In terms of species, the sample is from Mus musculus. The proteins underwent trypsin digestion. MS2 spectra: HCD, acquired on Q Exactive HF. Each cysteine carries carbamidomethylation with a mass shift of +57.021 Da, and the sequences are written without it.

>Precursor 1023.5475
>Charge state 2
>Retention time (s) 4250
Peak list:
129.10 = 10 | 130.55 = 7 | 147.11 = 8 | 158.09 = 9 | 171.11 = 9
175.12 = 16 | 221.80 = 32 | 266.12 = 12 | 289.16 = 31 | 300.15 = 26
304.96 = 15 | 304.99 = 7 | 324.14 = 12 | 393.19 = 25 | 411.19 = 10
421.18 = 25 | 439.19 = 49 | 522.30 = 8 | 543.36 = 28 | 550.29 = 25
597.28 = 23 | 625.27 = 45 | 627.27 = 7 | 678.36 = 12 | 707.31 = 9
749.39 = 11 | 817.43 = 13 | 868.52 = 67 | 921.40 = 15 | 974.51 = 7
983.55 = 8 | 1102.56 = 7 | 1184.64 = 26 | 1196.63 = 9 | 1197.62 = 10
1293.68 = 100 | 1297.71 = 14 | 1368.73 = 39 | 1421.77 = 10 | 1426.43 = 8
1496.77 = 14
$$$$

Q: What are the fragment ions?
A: 175.12 y1 | 543.36 y5 | 868.52 y8 | 983.55 y9 | 1297.71 y12 | 1368.73 y13 | 817.43 y15²⁺ | 171.11 b2 | 300.15 b3 | 550.29 b5 | 678.36 b6 | 749.39 b7 | 158.09 y1-NH3 | 522.30 a5

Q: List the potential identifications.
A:
- VAEIHQALNSDPIDLAALR (prob. 99%)

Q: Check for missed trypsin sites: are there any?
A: Missed sites: 0.

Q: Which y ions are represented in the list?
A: y1, y5, y8, y9, y12, y13 and y15.